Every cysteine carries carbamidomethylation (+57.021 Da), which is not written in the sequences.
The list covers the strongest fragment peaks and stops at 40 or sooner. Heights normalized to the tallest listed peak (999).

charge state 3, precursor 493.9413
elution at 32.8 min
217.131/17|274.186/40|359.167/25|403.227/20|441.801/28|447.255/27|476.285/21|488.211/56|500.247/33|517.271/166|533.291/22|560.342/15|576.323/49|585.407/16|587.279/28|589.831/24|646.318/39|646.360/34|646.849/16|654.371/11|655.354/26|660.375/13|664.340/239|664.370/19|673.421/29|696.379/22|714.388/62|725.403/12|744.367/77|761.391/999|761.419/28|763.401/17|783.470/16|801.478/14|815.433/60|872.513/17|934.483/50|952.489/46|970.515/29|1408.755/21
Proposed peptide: AVMLLHTHTITSR (0.99)
Modified residues: none; Chemical formula: C64H110N20O18S; Backbone bonds with an ion: 8 of 12; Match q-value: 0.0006; Protein: Stalled ribosome sensor GCN1 (GCN1, Q92616); Organism: Homo sapiens; Measured neutral mass: 1478.802 Da; Order not shown by the fragments: H8-T9, I10-R13
Annotated peaks: 714.39 -> y6, 815.43 -> y7, 934.48 -> y8-H2O, 952.49 -> y8, 655.35 -> y11++, 589.83 -> y10++, 696.38 -> y6-H2O, 533.29 -> y9++, 476.29 -> y4, 1408.76 -> y12, 646.85 -> y11-NH3++

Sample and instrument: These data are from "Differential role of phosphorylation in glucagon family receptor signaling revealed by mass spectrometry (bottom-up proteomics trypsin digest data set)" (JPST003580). The sample was taken from Homo sapiens. Sample details: strain: FreeStyle 293-F; material: cells; treatment: biotinylated GCGR agonist; dose: 1 µM; time: 10 min. Cleaved with trypsin.